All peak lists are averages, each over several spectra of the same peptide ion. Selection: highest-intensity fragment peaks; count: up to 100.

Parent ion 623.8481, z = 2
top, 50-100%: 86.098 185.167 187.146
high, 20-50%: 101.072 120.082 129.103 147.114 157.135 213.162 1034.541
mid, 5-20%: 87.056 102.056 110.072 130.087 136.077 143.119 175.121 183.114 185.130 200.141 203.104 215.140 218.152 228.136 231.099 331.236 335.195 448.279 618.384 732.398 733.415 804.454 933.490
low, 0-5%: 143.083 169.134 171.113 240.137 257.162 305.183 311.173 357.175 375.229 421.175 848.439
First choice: LVTEADGIISTK
ID confidence: high
Mods: none
Molecular formula: C54H95N13O20
Theoretical neutral mass: 1245.6816 Da
Matched intensity: 55%
Source protein: Uncharacterized protein YgcP (ygcP, Q46906)
Taxon: Escherichia coli
Residues the ladder does not order: L1-V2, G7-I8, S10-T11
Peak identities:
147.114 y1
335.195 y3
448.279 y4
618.384 y6
733.415 y7
804.454 y8
933.490 y9
1034.541 y10
213.162 b2
129.103 y1-H2O
130.087 y1-NH3
185.167 a2
143.119 internal-GI-CO
171.113 internal-GI
203.104 internal-TE-CO
231.099 internal-TE
357.175 internal-ADGI
86.098 immonium L/I
102.056 immonium E

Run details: organism=Escherichia coli. The spectra were recorded with HCD fragmentation.